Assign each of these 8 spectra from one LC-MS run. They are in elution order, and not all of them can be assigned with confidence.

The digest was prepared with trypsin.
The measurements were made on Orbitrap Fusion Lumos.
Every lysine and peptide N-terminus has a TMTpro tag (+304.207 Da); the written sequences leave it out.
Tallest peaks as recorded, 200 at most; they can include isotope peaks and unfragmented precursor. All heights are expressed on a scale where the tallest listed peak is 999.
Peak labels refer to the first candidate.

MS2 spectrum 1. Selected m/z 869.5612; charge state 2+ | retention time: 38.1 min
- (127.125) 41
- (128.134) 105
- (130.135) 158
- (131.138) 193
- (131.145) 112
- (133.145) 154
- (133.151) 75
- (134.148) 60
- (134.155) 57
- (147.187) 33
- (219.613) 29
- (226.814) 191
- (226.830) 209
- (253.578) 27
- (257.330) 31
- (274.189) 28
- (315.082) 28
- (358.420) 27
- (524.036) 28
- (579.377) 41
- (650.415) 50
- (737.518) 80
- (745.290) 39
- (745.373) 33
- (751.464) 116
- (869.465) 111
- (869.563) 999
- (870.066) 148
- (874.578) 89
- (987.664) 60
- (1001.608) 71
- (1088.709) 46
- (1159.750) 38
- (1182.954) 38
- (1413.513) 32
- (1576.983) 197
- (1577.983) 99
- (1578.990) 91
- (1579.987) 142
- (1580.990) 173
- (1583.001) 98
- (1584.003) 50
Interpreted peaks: 579.377 = y3 | 650.415 = y4 | 751.464 = y5 | 1001.608 = y7 | 737.518 = b1 | 874.578 = b2 | 987.664 = b3 | 1088.709 = b4 | 1159.750 = b5 | 869.563 = precursor^2 | 127.125 = reporter ion | 128.134 = reporter ion | 130.135 = reporter ion | 131.138 = reporter ion | 131.145 = reporter ion | 133.145 = reporter ion | 133.151 = reporter ion | 134.148 = reporter ion | 134.155 = reporter ion | 870.066 = precursor^2 M+1
Sequences that fit:
#1 KHITAGAK 0.99

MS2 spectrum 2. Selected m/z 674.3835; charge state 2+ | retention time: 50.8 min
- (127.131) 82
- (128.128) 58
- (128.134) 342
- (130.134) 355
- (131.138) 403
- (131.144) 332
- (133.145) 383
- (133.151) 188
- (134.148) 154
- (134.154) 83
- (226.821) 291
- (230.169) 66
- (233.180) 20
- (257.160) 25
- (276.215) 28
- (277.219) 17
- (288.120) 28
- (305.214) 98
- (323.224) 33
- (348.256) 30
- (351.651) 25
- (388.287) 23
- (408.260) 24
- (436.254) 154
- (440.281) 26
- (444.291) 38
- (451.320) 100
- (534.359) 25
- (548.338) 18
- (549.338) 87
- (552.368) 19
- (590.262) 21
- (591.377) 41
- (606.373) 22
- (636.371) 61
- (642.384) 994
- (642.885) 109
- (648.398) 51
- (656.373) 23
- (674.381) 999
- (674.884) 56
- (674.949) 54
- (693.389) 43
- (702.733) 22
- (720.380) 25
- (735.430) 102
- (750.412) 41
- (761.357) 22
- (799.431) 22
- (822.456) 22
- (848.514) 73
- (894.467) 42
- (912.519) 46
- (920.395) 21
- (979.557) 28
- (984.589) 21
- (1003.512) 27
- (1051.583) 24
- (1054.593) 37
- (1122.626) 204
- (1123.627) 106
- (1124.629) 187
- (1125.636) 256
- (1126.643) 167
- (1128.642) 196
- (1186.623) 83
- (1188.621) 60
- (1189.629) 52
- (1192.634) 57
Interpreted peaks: 451.320 = y1 | 799.431 = y5 | 912.519 = y6 | 436.254 = b1 | 549.338 = b2 | 636.371 = b3 | 693.389 = b4 | 750.412 = b5 | 534.359 = y2-64 | 591.377 = y3-64 | 648.398 = y4-64 | 735.430 = y5-64 | 848.514 = y6-64 | 408.260 = a1 | 642.384 = precursor-64^2 | 674.381 = precursor^2 | 305.214 = whole tag | 127.131 = reporter ion | 128.128 = reporter ion | 128.134 = reporter ion | 130.134 = reporter ion | 131.138 = reporter ion | 131.144 = reporter ion | 133.145 = reporter ion | 133.151 = reporter ion | 134.148 = reporter ion | 134.154 = reporter ion | 642.885 = precursor-64^2 M+1 | 674.884 = precursor^2 M+1
Sequences that fit:
#1 MLSGGM[+15.9949]K 0.90

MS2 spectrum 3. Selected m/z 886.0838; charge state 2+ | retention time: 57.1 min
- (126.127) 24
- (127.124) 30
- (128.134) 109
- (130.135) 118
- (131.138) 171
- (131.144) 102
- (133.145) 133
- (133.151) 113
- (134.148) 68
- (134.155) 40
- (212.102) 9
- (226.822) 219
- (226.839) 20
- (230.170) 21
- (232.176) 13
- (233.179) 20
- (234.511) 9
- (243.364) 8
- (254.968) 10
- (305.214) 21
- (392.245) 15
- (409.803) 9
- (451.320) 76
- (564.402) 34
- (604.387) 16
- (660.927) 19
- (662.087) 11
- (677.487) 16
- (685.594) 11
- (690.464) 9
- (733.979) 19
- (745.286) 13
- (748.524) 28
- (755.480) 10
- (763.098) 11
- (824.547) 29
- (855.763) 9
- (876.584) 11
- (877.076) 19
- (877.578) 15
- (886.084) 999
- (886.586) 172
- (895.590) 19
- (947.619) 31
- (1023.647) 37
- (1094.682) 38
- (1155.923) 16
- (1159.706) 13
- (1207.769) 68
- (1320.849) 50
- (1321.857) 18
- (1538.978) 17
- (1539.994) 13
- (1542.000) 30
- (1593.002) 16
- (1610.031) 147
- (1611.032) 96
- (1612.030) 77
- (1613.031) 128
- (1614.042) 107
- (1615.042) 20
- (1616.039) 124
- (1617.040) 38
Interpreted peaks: 451.320 = y1 | 564.402 = y2 | 677.487 = y3 | 748.524 = y4 | 876.584 = y5 | 947.619 = y6 | 690.464 = y7^2 | 392.245 = b1 | 824.547 = b2 | 895.590 = b3 | 1023.647 = b4 | 1094.682 = b5 | 1207.769 = b6 | 604.387 = b6^2 | 1320.849 = b7 | 660.927 = b7^2 | 877.076 = precursor-18^2 | 886.084 = precursor^2 | 305.214 = whole tag | 126.127 = reporter ion | 127.124 = reporter ion | 128.134 = reporter ion | 130.135 = reporter ion | 131.138 = reporter ion | 131.144 = reporter ion | 133.145 = reporter ion | 133.151 = reporter ion | 134.148 = reporter ion | 134.155 = reporter ion | 877.578 = precursor-18^2 M+1 | 886.586 = precursor^2 M+1 | 1321.857 = b7 M+1
Sequences that fit:
#1 SKAQALLK 0.99

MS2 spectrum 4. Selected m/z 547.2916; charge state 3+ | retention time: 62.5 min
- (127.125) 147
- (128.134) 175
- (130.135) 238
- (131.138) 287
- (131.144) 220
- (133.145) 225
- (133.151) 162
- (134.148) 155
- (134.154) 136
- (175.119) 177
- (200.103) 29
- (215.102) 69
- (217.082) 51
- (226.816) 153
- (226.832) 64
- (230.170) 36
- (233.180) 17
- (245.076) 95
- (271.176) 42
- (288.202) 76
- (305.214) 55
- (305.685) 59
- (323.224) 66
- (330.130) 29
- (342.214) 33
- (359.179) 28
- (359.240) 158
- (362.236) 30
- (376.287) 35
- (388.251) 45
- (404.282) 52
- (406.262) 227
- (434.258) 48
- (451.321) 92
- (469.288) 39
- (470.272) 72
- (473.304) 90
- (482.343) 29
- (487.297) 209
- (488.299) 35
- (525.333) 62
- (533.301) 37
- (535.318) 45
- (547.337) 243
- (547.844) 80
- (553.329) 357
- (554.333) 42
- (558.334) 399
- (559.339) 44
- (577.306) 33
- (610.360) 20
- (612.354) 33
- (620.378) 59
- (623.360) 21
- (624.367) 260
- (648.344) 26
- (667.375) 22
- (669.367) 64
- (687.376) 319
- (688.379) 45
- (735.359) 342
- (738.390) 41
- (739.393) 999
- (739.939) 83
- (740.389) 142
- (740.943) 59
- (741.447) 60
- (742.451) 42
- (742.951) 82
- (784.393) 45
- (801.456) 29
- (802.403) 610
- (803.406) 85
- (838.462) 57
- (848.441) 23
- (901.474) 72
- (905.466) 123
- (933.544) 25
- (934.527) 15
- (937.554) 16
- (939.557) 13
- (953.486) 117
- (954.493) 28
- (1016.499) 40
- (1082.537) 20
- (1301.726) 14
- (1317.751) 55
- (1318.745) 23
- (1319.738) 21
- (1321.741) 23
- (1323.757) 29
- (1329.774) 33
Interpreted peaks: 175.119 = y1 | 288.202 = y2 | 359.240 = y3 | 487.297 = y4 | 558.334 = y5 | 687.376 = y6 | 802.403 = y7 | 901.474 = y8 | 1016.499 = y9 | 406.262 = b1 | 553.329 = b2 | 624.367 = b3 | 739.393 = b4 | 838.462 = b5 | 953.486 = b6 | 1082.537 = b7 | 271.176 = y2-17 | 342.214 = y3-17 | 469.288 = y4-18 | 470.272 = y4-17 | 669.367 = y6-18 | 784.393 = y7-18 | 535.318 = b2-18 | 525.333 = a2 | 200.103 = AQ internal | 215.102 = DV internal | 217.082 = DE-28 internal | 245.076 = DE internal | 330.130 = DVD internal | 305.214 = whole tag | 127.125 = reporter ion | 128.134 = reporter ion | 130.135 = reporter ion | 131.138 = reporter ion | 131.144 = reporter ion | 133.145 = reporter ion | 133.151 = reporter ion | 134.148 = reporter ion | 134.154 = reporter ion | 488.299 = y4 M+1 | 554.333 = b2 M+1 | 559.339 = y5 M+1 | 688.379 = y6 M+1 | 803.406 = y7 M+1 | 954.493 = b6 M+1
Sequences that fit:
#1 TFADVDEAQALR 0.99

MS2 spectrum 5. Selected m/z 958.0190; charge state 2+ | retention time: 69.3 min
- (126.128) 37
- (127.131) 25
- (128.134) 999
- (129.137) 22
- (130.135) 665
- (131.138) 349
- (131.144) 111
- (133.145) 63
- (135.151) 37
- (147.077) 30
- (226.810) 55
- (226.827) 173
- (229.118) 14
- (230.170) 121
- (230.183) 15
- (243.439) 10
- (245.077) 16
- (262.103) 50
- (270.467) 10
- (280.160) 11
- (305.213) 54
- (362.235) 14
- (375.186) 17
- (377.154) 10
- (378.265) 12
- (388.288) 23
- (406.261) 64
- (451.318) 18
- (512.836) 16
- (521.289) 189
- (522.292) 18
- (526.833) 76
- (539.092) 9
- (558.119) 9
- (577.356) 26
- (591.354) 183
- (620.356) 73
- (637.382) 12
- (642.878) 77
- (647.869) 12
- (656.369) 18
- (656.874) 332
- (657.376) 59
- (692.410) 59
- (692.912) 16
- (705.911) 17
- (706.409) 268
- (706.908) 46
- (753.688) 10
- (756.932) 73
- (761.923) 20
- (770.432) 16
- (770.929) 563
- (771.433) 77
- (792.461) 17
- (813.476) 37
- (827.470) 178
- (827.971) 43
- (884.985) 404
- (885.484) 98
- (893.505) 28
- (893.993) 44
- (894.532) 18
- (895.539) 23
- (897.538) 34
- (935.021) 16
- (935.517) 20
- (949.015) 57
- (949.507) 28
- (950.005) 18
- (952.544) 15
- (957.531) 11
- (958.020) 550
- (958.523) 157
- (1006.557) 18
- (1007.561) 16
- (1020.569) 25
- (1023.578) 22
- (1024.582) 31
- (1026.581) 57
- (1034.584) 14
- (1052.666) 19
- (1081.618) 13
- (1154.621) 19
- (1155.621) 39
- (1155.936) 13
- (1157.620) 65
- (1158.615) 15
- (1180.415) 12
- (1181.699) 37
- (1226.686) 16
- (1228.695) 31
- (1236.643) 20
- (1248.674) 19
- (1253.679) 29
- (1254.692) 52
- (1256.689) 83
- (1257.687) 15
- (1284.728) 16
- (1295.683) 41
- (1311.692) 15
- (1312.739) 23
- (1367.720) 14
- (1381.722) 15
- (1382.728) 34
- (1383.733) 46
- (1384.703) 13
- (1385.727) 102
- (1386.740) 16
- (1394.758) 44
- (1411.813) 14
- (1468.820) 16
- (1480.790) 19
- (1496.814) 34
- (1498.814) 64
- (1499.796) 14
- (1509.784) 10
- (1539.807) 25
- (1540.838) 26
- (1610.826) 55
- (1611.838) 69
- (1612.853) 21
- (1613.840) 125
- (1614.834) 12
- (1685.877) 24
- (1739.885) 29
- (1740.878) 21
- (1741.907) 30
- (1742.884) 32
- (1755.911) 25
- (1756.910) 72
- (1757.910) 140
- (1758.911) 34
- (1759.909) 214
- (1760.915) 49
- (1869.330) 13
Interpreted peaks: 147.077 = y1 | 262.103 = y2 | 375.186 = y3 | 1295.683 = y8 | 1394.758 = y9 | 1509.784 = y10 | 406.261 = b1 | 521.289 = b2 | 620.356 = b3 | 1052.666 = b4 | 1181.699 = b5 | 591.354 = b5^2 | 1312.739 = b6 | 656.874 = b6^2 | 1411.813 = b7 | 706.409 = b7^2 | 770.929 = b8^2 | 827.470 = b9^2 | 884.985 = b10^2 | 245.077 = y2-17 | 647.869 = b6-18^2 | 761.923 = b8-18^2 | 378.265 = a1 | 949.015 = precursor-18^2 | 958.020 = precursor^2 | 229.118 = VE internal | 792.461 = VKEM internal | 305.213 = whole tag | 126.128 = reporter ion | 127.131 = reporter ion | 128.134 = reporter ion | 129.137 = reporter ion | 130.135 = reporter ion | 131.138 = reporter ion | 131.144 = reporter ion | 133.145 = reporter ion | 135.151 = reporter ion | 522.292 = b2 M+1 | 657.376 = b6^2 M+1 | 706.908 = b7^2 M+1 | 771.433 = b8^2 M+1 | 827.971 = b9^2 M+1 | 885.484 = b10^2 M+1 | 958.523 = precursor^2 M+1
Sequences that fit:
#1 TDVKEMVELDQ 0.99

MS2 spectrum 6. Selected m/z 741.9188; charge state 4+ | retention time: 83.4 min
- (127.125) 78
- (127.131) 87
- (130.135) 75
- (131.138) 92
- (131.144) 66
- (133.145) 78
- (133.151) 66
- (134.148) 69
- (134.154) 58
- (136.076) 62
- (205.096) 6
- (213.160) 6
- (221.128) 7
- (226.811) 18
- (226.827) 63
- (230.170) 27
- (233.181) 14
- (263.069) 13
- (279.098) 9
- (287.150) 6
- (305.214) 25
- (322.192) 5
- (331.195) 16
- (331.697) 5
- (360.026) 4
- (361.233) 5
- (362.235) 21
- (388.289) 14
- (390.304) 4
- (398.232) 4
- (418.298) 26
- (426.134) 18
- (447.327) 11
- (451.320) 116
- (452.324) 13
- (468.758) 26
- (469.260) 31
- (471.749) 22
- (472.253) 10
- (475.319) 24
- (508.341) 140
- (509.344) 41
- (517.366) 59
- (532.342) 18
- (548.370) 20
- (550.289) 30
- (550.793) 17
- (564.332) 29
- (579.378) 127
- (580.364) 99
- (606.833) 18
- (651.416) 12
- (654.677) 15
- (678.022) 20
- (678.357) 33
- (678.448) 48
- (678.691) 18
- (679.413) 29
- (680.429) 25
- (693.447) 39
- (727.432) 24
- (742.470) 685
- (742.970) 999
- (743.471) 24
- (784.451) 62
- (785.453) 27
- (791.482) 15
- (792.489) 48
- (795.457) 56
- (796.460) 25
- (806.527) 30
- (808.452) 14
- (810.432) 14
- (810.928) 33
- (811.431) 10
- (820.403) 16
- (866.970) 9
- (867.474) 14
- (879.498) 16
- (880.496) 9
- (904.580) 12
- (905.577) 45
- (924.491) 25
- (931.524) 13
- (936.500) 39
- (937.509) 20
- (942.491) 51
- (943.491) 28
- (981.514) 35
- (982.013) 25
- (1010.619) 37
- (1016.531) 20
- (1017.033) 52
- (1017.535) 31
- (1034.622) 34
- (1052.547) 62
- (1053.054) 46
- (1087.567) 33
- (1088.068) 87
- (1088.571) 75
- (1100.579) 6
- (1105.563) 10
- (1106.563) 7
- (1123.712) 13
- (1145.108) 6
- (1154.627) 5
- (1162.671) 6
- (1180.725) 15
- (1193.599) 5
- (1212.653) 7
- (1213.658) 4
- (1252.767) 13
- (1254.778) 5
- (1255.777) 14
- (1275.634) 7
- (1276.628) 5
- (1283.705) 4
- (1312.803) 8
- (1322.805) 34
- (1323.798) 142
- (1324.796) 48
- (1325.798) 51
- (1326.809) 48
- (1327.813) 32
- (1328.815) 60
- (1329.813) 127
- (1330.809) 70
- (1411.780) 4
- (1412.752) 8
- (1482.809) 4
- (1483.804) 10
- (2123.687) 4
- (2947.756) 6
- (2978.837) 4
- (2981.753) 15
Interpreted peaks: 451.320 = y1 | 508.341 = y2 | 579.378 = y3 | 678.448 = y4 | 564.332 = b3 | 808.452 = b5 | 879.498 = b6 | 936.500 = b7 | 1212.653 = b9 | 1283.705 = b10 | 810.432 = b13^2 | 866.970 = b14^2 | 1016.531 = b17^2 | 1087.567 = b19^2 | 136.076 = immonium Y | 305.214 = whole tag | 127.125 = reporter ion | 127.131 = reporter ion | 130.135 = reporter ion | 131.138 = reporter ion | 131.144 = reporter ion | 133.145 = reporter ion | 133.151 = reporter ion | 134.148 = reporter ion | 134.154 = reporter ion | 452.324 = y1 M+1 | 509.344 = y2 M+1 | 867.474 = b14^2 M+1 | 880.496 = b6 M+1 | 937.509 = b7 M+1 | 1213.658 = b9 M+1
Sequences that fit:
#1 TASPFAGYLAQAHINNAAAIVAGK 0.99

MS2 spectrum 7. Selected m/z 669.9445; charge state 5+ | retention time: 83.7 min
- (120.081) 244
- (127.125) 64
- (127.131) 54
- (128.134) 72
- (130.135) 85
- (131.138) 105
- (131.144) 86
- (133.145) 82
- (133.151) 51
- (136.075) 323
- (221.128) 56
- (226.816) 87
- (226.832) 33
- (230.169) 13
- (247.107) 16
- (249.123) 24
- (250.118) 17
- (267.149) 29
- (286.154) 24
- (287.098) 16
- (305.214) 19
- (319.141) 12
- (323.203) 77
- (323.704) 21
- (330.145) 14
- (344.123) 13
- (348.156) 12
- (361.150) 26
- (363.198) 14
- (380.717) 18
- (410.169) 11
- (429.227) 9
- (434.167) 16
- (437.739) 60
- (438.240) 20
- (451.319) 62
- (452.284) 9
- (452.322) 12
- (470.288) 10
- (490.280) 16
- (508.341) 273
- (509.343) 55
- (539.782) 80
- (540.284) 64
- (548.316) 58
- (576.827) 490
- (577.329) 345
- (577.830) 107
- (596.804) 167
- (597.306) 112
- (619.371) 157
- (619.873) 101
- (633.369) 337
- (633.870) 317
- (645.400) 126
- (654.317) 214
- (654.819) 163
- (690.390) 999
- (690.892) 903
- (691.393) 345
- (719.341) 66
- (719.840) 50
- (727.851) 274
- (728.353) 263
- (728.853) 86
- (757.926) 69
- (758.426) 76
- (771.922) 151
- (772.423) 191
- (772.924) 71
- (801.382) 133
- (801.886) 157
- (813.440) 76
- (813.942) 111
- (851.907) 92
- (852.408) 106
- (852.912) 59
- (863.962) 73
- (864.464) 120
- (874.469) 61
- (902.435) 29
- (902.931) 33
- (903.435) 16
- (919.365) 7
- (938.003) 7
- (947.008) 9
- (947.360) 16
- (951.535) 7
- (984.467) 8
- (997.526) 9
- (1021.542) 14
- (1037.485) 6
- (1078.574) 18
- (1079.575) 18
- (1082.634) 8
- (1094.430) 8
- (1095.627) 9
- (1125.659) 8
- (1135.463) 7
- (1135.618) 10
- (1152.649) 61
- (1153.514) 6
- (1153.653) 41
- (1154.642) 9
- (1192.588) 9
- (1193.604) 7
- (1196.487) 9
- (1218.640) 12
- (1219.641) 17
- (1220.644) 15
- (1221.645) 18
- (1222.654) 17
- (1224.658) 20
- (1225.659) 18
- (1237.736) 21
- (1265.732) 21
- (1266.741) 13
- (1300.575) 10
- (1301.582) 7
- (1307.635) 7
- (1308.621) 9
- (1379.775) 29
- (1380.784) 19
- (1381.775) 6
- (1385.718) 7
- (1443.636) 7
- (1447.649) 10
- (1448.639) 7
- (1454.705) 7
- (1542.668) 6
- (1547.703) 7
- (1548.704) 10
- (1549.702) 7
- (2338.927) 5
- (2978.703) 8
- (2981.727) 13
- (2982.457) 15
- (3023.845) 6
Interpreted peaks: 451.319 = y1 | 508.341 = y2 | 645.400 = y3 | 323.203 = y3^2 | 380.717 = y4^2 | 874.469 = y5 | 437.739 = y5^2 | 1021.542 = y6 | 539.782 = y7^2 | 596.804 = y8^2 | 1307.635 = y9 | 654.317 = y9^2 | 1454.705 = y10 | 727.851 = y10^2 | 801.382 = y11^2 | 851.907 = y12^2 | 902.435 = y13^2 | 452.284 = b1 | 1095.627 = b7 | 548.316 = b7^2 | 1152.649 = b8 | 576.827 = b8^2 | 1265.732 = b9 | 633.369 = b9^2 | 1379.775 = b10 | 690.390 = b10^2 | 771.922 = b11^2 | 429.227 = y5-17^2 | 719.341 = y10-17^2 | 1135.618 = b8-17 | 813.440 = b12-18^2 | 863.962 = b13-18^2 | 864.464 = b13-17^2 | 1237.736 = a9 | 221.128 = TF-28 internal | 249.123 = TF internal | 287.098 = DNG internal | 319.141 = NGF internal | 410.169 = FFD internal | 434.167 = FDNG internal | 120.081 = immonium F | 136.075 = immonium Y | 305.214 = whole tag | 127.125 = reporter ion | 127.131 = reporter ion | 128.134 = reporter ion | 130.135 = reporter ion | 131.138 = reporter ion | 131.144 = reporter ion | 133.145 = reporter ion | 133.151 = reporter ion | 323.704 = y3^2 M+1 | 438.240 = y5^2 M+1 | 452.322 = y1 M+1 | 509.343 = y2 M+1 | 540.284 = y7^2 M+1 | 577.329 = b8^2 M+1 | 577.830 = b8^2 M+2 | 597.306 = y8^2 M+1 | 633.870 = b9^2 M+1 | 654.819 = y9^2 M+1 | 690.892 = b10^2 M+1 | 691.393 = b10^2 M+2 | 719.840 = y10-17^2 M+1 | 728.353 = y10^2 M+1 | 728.853 = y10^2 M+2 | 772.423 = b11^2 M+1 | 772.924 = b11^2 M+2 | 801.886 = y11^2 M+1 | 813.942 = b12-18^2 M+1 | 852.408 = y12^2 M+1 | 852.912 = y12^2 M+2 | 902.931 = y13^2 M+1 | 903.435 = y13^2 M+2 | 1153.653 = b8 M+1 | 1266.741 = b9 M+1 | 1380.784 = b10 M+1
Sequences that fit:
#1 FRPYVGAGINYTTFFDNGFNDHGK 0.99

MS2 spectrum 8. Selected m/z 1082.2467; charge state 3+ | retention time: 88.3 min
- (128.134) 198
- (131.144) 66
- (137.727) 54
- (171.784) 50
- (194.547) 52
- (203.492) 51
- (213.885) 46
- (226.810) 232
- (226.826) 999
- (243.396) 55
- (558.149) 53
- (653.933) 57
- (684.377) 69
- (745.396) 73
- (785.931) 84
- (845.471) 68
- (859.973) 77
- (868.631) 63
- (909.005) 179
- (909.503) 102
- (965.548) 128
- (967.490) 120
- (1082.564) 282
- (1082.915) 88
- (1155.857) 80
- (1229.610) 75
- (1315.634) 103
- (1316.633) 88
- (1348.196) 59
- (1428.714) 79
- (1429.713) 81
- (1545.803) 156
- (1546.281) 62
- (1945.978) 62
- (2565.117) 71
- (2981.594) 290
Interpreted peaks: 684.377 = y6 | 967.490 = y9 | 1315.634 = y12 | 1428.714 = y13 | 785.931 = b9^2 | 909.005 = b11^2 | 965.548 = b12^2 | 128.134 = reporter ion | 131.144 = reporter ion | 909.503 = b11^2 M+1 | 1316.633 = y12 M+1 | 1429.713 = y13 M+1
Sequences that fit:
#1 TEGKQSPFSFVLSFNPADVQPNAR 0.60